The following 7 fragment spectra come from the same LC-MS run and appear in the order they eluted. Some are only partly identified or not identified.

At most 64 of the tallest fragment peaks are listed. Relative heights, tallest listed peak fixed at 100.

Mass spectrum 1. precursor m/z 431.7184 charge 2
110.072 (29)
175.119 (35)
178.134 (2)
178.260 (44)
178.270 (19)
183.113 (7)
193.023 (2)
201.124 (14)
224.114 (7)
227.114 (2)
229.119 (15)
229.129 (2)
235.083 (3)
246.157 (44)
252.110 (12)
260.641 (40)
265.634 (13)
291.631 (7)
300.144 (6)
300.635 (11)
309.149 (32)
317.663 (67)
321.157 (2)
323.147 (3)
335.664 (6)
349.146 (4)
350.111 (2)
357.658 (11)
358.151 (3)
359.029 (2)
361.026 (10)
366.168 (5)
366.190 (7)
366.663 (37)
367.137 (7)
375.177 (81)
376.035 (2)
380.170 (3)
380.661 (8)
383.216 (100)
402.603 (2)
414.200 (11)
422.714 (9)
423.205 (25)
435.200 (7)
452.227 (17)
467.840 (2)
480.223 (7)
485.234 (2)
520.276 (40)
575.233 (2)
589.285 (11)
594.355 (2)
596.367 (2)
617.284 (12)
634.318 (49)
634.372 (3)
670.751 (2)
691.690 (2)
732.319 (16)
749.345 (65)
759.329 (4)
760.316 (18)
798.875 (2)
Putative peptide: IDNHHAR (99%)
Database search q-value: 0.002 | Specificity: one end was not made by the enzyme | Residues the ladder does not order: none
Assigned peaks:
110.072 (29) imm. H
175.119 (35) y1
178.134 (2) ?
178.260 (44) ?
178.270 (19) ?
183.113 (7) ?
193.023 (2) ?
201.124 (14) a2
224.114 (7) internal NH-CO
227.114 (2) ?
229.119 (15) b2
229.129 (2) y2-NH3
235.083 (3) ?
246.157 (44) y2
252.110 (12) internal NH
260.641 (40) y4++
265.634 (13) ?
291.631 (7) ?
300.144 (6) ?
300.635 (11) ?
309.149 (32) ?
317.663 (67) y5++
321.157 (2) ?
323.147 (3) ?
335.664 (6) ?
349.146 (4) ?
350.111 (2) ?
357.658 (11) ?
358.151 (3) ?
359.029 (2) ?
361.026 (10) ?
366.168 (5) y6-H2O++
366.190 (7) y3-NH3
366.663 (37) y6-NH3++
367.137 (7) internal DNH
375.177 (81) y6++
376.035 (2) ?
380.170 (3) ?
380.661 (8) ?
383.216 (100) y3
402.603 (2) ?
414.200 (11) ?
422.714 (9) precursor-H2O++
423.205 (25) precursor-NH3++
435.200 (7) ?
452.227 (17) a4
467.840 (2) ?
480.223 (7) b4
485.234 (2) ?
520.276 (40) y4
575.233 (2) ?
589.285 (11) a5
594.355 (2) ?
596.367 (2) ?
617.284 (12) b5
634.318 (49) y5
634.372 (3) ?
670.751 (2) ?
691.690 (2) ?
732.319 (16) y6-NH3
749.345 (65) y6
759.329 (4) ?
760.316 (18) ?
798.875 (2) ?

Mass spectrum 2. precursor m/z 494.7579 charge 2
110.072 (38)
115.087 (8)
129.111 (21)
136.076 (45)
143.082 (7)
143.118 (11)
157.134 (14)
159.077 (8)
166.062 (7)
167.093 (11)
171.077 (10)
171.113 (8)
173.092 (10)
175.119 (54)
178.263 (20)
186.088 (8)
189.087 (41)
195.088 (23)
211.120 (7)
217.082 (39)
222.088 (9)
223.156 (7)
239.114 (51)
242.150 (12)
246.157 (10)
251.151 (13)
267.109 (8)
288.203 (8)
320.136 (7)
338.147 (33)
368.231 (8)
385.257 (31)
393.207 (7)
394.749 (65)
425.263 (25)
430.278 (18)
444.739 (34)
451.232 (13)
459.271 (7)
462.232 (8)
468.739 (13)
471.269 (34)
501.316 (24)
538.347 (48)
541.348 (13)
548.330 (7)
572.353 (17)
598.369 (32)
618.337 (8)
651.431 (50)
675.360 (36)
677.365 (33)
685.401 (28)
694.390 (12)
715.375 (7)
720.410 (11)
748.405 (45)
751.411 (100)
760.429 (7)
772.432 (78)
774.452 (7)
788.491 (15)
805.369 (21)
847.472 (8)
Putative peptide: SQ[+0.9840]SSGGVPLR (98%)
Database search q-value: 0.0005 | Residues the ladder does not order: S1-Q2, G6-V7
Assigned peaks:
110.072 (38) ?
115.087 (8) ?
129.111 (21) ?
136.076 (45) ?
143.082 (7) ?
143.118 (11) ?
157.134 (14) ?
159.077 (8) ?
166.062 (7) ?
167.093 (11) ?
171.077 (10) ?
171.113 (8) ?
173.092 (10) ?
175.119 (54) y1
178.263 (20) ?
186.088 (8) ?
189.087 (41) a2
195.088 (23) ?
211.120 (7) ?
217.082 (39) b2
222.088 (9) ?
223.156 (7) ?
239.114 (51) ?
242.150 (12) ?
246.157 (10) ?
251.151 (13) ?
267.109 (8) ?
288.203 (8) y2
320.136 (7) ?
338.147 (33) ?
368.231 (8) y3-NH3
385.257 (31) y3
393.207 (7) ?
394.749 (65) ?
425.263 (25) ?
430.278 (18) ?
444.739 (34) ?
451.232 (13) ?
459.271 (7) ?
462.232 (8) ?
468.739 (13) ?
471.269 (34) ?
501.316 (24) ?
538.347 (48) ?
541.348 (13) y5
548.330 (7) ?
572.353 (17) ?
598.369 (32) y6
618.337 (8) ?
651.431 (50) ?
675.360 (36) ?
677.365 (33) ?
685.401 (28) y7
694.390 (12) ?
715.375 (7) ?
720.410 (11) ?
748.405 (45) ?
751.411 (100) ?
760.429 (7) ?
772.432 (78) y8
774.452 (7) ?
788.491 (15) ?
805.369 (21) ?
847.472 (8) ?

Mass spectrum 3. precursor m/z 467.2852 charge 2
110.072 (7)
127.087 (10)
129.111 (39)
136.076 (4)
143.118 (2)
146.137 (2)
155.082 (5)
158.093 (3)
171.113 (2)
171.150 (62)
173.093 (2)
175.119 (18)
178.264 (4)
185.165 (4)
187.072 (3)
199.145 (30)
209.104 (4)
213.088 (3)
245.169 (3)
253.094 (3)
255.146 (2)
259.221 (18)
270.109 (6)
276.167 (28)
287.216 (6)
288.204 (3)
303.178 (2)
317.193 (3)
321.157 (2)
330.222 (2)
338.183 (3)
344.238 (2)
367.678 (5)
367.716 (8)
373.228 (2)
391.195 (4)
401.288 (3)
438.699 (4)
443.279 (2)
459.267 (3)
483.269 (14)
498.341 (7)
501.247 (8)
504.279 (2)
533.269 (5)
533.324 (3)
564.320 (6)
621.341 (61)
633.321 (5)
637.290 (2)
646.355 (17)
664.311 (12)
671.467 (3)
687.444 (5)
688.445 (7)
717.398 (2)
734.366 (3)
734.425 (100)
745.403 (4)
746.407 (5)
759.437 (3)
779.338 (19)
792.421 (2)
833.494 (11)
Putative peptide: VVIIFEGR via the M+1 peak (90%)
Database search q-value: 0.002 | Residues the ladder does not order: I4-G7
Assigned peaks:
110.072 (7) ?
127.087 (10) ?
129.111 (39) ?
136.076 (4) ?
143.118 (2) ?
146.137 (2) ?
155.082 (5) ?
158.093 (3) y1-NH3
171.113 (2) ?
171.150 (62) a2
173.093 (2) ?
175.119 (18) y1
178.264 (4) ?
185.165 (4) ?
187.072 (3) internal EG
199.145 (30) b2
209.104 (4) ?
213.088 (3) ?
245.169 (3) ?
253.094 (3) ?
255.146 (2) ?
259.221 (18) ?
270.109 (6) ?
276.167 (28) ?
287.216 (6) ?
288.204 (3) ?
303.178 (2) ?
317.193 (3) ?
321.157 (2) ?
330.222 (2) ?
338.183 (3) ?
344.238 (2) ?
367.678 (5) ?
367.716 (8) y6++
373.228 (2) ?
391.195 (4) ?
401.288 (3) ?
438.699 (4) ?
443.279 (2) ?
459.267 (3) ?
483.269 (14) ?
498.341 (7) ?
501.247 (8) ?
504.279 (2) ?
533.269 (5) ?
533.324 (3) ?
564.320 (6) ?
621.341 (61) y5
633.321 (5) ?
637.290 (2) ?
646.355 (17) ?
664.311 (12) ?
671.467 (3) ?
687.444 (5) ?
688.445 (7) ?
717.398 (2) y6-NH3
734.366 (3) ?
734.425 (100) y6
745.403 (4) ?
746.407 (5) ?
759.437 (3) ?
779.338 (19) ?
792.421 (2) ?
833.494 (11) y7

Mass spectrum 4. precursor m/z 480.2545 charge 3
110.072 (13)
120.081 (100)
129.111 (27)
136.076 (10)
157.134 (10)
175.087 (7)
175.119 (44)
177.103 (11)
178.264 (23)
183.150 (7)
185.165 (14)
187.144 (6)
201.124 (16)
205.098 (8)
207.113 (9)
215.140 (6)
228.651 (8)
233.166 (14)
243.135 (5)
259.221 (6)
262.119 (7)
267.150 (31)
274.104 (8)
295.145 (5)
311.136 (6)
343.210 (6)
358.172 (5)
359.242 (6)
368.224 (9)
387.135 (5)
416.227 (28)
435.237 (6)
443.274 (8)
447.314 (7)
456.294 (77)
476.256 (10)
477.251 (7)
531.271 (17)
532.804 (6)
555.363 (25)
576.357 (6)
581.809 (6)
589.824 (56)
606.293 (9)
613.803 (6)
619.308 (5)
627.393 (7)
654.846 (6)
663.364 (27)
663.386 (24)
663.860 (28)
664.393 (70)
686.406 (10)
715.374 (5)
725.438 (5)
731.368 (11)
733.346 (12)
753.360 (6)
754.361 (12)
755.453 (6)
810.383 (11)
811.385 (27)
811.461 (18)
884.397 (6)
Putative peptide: VLGGHGDTM[+15.9949]VPLAR (70%); alternatively VLGGH[+15.9949]GDTMVPLAR (5%); alternatively something unlisted (25%)
The fragments leave the site open.
Assigned peaks for the leading candidate:
110.072 (13) imm. H
120.081 (100) ?
129.111 (27) ?
136.076 (10) ?
157.134 (10) ?
175.087 (7) ?
175.119 (44) y1
177.103 (11) ?
178.264 (23) ?
183.150 (7) ?
185.165 (14) a2
187.144 (6) ?
201.124 (16) ?
205.098 (8) ?
207.113 (9) ?
215.140 (6) ?
228.651 (8) y4++
233.166 (14) ?
243.135 (5) ?
259.221 (6) ?
262.119 (7) ?
267.150 (31) ?
274.104 (8) ?
295.145 (5) ?
311.136 (6) ?
343.210 (6) ?
358.172 (5) ?
359.242 (6) y3
368.224 (9) ?
387.135 (5) ?
416.227 (28) ?
435.237 (6) ?
443.274 (8) ?
447.314 (7) ?
456.294 (77) y4
476.256 (10) ?
477.251 (7) ?
531.271 (17) ?
532.804 (6) ?
555.363 (25) y5
576.357 (6) ?
581.809 (6) ?
589.824 (56) ?
606.293 (9) ?
613.803 (6) y12++
619.308 (5) ?
627.393 (7) ?
654.846 (6) ?
663.364 (27) ?
663.386 (24) ?
663.860 (28) ?
664.393 (70) ?
686.406 (10) ?
715.374 (5) ?
725.438 (5) ?
731.368 (11) ?
733.346 (12) ?
753.360 (6) ?
754.361 (12) ?
755.453 (6) ?
810.383 (11) ?
811.385 (27) ?
811.461 (18) ?
884.397 (6) b9

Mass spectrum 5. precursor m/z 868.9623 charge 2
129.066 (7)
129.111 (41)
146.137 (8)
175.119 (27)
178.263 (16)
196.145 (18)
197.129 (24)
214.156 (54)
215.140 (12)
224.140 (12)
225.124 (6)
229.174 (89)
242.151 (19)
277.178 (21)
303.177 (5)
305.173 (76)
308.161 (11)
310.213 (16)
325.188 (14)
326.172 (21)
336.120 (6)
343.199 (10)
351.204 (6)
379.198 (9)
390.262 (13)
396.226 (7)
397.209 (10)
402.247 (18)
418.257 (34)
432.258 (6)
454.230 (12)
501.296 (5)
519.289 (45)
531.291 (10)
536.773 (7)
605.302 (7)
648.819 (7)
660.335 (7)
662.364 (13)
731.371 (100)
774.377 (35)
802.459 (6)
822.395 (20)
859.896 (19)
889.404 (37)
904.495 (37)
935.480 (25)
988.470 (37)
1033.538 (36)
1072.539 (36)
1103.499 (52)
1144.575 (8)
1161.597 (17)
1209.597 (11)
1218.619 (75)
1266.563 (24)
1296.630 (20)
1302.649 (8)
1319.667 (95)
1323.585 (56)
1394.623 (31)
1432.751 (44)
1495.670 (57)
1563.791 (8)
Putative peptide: LTLISHHLC[+57.0215]PYVQR (90%)
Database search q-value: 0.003 | Residues the ladder does not order: L1-T2, P10-Y11
Assigned peaks:
129.066 (7) ?
129.111 (41) ?
146.137 (8) ?
175.119 (27) y1
178.263 (16) ?
196.145 (18) ?
197.129 (24) b2-H2O
214.156 (54) ?
215.140 (12) b2
224.140 (12) ?
225.124 (6) ?
229.174 (89) ?
242.151 (19) ?
277.178 (21) ?
303.177 (5) y2
305.173 (76) ?
308.161 (11) ?
310.213 (16) b3-H2O
325.188 (14) ?
326.172 (21) ?
336.120 (6) ?
343.199 (10) ?
351.204 (6) ?
379.198 (9) ?
390.262 (13) ?
396.226 (7) ?
397.209 (10) ?
402.247 (18) y3
418.257 (34) ?
432.258 (6) ?
454.230 (12) ?
501.296 (5) ?
519.289 (45) ?
531.291 (10) ?
536.773 (7) y8++
605.302 (7) y9++
648.819 (7) y10++
660.335 (7) ?
662.364 (13) y5
731.371 (100) ?
774.377 (35) ?
802.459 (6) b7
822.395 (20) y6
859.896 (19) ?
889.404 (37) ?
904.495 (37) ?
935.480 (25) y7
988.470 (37) ?
1033.538 (36) ?
1072.539 (36) y8
1103.499 (52) ?
1144.575 (8) ?
1161.597 (17) ?
1209.597 (11) y9
1218.619 (75) ?
1266.563 (24) ?
1296.630 (20) y10
1302.649 (8) ?
1319.667 (95) ?
1323.585 (56) ?
1394.623 (31) ?
1432.751 (44) ?
1495.670 (57) ?
1563.791 (8) ?

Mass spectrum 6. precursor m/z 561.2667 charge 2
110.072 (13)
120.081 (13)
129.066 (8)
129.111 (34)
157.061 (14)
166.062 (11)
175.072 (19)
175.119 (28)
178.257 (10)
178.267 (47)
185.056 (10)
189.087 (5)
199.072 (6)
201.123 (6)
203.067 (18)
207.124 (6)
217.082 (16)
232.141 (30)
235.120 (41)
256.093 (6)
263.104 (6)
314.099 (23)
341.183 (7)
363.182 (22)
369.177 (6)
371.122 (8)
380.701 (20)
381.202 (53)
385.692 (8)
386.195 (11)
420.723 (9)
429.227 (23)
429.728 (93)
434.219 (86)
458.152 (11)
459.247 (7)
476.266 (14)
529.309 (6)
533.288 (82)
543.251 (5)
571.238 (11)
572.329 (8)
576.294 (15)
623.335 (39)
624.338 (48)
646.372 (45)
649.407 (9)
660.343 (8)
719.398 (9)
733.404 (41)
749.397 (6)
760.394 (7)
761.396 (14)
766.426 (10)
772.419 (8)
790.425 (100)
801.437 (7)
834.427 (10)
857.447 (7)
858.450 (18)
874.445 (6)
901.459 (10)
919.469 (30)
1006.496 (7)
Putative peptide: N[+0.9840]SEGSLVAMGR (99%)
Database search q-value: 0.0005 | Residues the ladder does not order: none
Assigned peaks:
110.072 (13) ?
120.081 (13) ?
129.066 (8) ?
129.111 (34) ?
157.061 (14) ?
166.062 (11) ?
175.072 (19) a2
175.119 (28) y1
178.257 (10) ?
178.267 (47) ?
185.056 (10) b2-H2O
189.087 (5) internal SE-CO
199.072 (6) internal SE-H2O
201.123 (6) internal SL
203.067 (18) b2
207.124 (6) ?
217.082 (16) internal SE
232.141 (30) y2
235.120 (41) ?
256.093 (6) ?
263.104 (6) ?
314.099 (23) b3-H2O
341.183 (7) ?
363.182 (22) y3
369.177 (6) ?
371.122 (8) b4-H2O
380.701 (20) ?
381.202 (53) ?
385.692 (8) ?
386.195 (11) ?
420.723 (9) ?
429.227 (23) ?
429.728 (93) ?
434.219 (86) y4
458.152 (11) b5-H2O
459.247 (7) ?
476.266 (14) ?
529.309 (6) ?
533.288 (82) y5
543.251 (5) ?
571.238 (11) b6-H2O
572.329 (8) ?
576.294 (15) ?
623.335 (39) ?
624.338 (48) ?
646.372 (45) y6
649.407 (9) ?
660.343 (8) ?
719.398 (9) ?
733.404 (41) y7
749.397 (6) ?
760.394 (7) ?
761.396 (14) ?
766.426 (10) ?
772.419 (8) y8-H2O
790.425 (100) y8
801.437 (7) ?
834.427 (10) ?
857.447 (7) ?
858.450 (18) ?
874.445 (6) ?
901.459 (10) y9-H2O
919.469 (30) y9
1006.496 (7) y10

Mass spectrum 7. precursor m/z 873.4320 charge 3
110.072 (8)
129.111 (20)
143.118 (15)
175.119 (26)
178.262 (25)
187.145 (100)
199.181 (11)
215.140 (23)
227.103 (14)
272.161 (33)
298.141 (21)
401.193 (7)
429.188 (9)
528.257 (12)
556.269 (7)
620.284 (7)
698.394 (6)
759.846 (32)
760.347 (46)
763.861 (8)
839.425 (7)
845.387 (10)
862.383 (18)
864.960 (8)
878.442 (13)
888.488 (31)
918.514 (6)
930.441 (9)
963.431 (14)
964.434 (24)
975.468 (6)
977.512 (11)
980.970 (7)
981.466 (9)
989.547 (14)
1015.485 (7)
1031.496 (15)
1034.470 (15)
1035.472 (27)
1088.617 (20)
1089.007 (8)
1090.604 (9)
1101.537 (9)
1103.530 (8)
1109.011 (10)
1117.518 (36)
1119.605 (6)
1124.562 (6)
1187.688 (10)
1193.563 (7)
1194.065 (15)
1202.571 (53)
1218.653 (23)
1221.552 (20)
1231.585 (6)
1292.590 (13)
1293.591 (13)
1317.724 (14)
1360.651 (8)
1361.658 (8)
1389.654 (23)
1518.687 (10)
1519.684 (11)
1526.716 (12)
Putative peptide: TIGLGDTTGLYHGTQQINQAQMDR (90%)
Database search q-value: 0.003 | Specificity: one end was not made by the enzyme | Residues the ladder does not order: T1-I2, G9-L10, G13-T14, N18-Q19, A20-D23
Assigned peaks:
110.072 (8) imm. H
129.111 (20) ?
143.118 (15) ?
175.119 (26) y1
178.262 (25) ?
187.145 (100) a2
199.181 (11) ?
215.140 (23) b2
227.103 (14) ?
272.161 (33) b3
298.141 (21) ?
401.193 (7) ?
429.188 (9) ?
528.257 (12) ?
556.269 (7) ?
620.284 (7) y5
698.394 (6) ?
759.846 (32) ?
760.347 (46) ?
763.861 (8) y13++
839.425 (7) ?
845.387 (10) y14++
862.383 (18) y7
864.960 (8) ?
878.442 (13) ?
888.488 (31) ?
918.514 (6) ?
930.441 (9) y16++
963.431 (14) ?
964.434 (24) ?
975.468 (6) y8
977.512 (11) ?
980.970 (7) y17++
981.466 (9) y17++ M+1
989.547 (14) ?
1015.485 (7) ?
1031.496 (15) y18++
1034.470 (15) ?
1035.472 (27) ?
1088.617 (20) ?
1089.007 (8) y19++
1090.604 (9) ?
1101.537 (9) ?
1103.530 (8) y9
1109.011 (10) y20-NH3++
1117.518 (36) y20++
1119.605 (6) ?
1124.562 (6) ?
1187.688 (10) ?
1193.563 (7) y22-H2O++
1194.065 (15) y22-NH3++
1202.571 (53) y22++
1218.653 (23) ?
1221.552 (20) ?
1231.585 (6) y10
1292.590 (13) ?
1293.591 (13) ?
1317.724 (14) ?
1360.651 (8) ?
1361.658 (8) ?
1389.654 (23) y12
1518.687 (10) ?
1519.684 (11) ?
1526.716 (12) y13

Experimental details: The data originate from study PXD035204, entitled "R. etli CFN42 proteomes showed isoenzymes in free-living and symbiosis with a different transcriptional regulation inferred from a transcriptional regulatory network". Organism: Rhizobium etli CFN 42. Digestion of the proteins employed trypsin. Mass spectrometer: LTQ. Fragmentation method: HCD.